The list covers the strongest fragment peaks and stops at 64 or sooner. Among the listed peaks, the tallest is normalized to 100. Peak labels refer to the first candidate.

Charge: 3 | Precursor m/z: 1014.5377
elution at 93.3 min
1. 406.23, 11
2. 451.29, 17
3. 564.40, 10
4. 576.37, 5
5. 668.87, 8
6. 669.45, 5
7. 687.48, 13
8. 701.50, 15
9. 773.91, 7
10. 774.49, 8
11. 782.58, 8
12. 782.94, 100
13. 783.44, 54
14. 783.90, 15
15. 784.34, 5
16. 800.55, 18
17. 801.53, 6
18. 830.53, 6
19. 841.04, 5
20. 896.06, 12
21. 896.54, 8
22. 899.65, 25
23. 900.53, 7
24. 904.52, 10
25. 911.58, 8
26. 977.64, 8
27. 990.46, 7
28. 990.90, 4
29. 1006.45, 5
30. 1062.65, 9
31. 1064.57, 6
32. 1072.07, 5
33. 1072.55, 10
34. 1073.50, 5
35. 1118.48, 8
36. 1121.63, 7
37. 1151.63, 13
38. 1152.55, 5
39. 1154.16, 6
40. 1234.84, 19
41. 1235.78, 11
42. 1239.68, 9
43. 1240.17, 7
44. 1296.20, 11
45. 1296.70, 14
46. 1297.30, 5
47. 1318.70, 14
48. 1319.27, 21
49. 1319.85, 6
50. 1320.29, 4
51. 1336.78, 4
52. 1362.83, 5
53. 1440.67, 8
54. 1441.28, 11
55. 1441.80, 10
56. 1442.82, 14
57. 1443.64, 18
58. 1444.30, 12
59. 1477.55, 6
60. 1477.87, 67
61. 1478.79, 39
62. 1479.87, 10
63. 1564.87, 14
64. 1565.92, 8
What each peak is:
b1 406.23
y1 451.29
y2 564.40
y7²⁺ 576.37
y9²⁺ 668.87
b4-H2O 669.45
b4 687.48
y3 701.50
y11-H2O²⁺ 773.91
b5-H2O 782.58
y11²⁺ 782.94
b5 800.55
b5 13C 801.53
y4 830.53
b6 899.65
b6 13C 900.53
y13²⁺ 904.52
y5 977.64
y15²⁺ 990.46
b7 1062.65
y6 1064.57
y16²⁺ 1072.07
y17²⁺ 1121.63
y7 1151.63
y7 13C 1152.55
y19²⁺ or b9 1234.84
b20²⁺ 1239.68
b21²⁺ 1296.20
y21²⁺ or y9-H2O 1318.70
y9 1336.78
b10 1362.83
b11 1477.87
b11 13C 1478.79
y11 1564.87
y11 13C 1565.92
Proposed peptides:
1. (+304.21)-TPALIVYGDQDPMGQSSFEHLK(+304.21) 0.99
Elemental formula: C124[13C]14H215N29[15N]4O41S | Precursor error: +2.9 ppm | Residues the ladder does not order: P2-L4, G8-D9, P12-M13, G14-Q15

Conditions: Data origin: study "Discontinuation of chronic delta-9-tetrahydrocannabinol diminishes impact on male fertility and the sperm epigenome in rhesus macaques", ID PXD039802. The sample analysed here came from Macaca mulatta. The sample: run type: fraction series; material: seminal fluid; mixed conditions: pre-THC, moderate THC, heavy THC and post-discontinuation samples plus pooled reference. The enzyme used for digestion was trypsin. MS instrument: Orbitrap Fusion. Fragment tolerance: 0.5 m/z.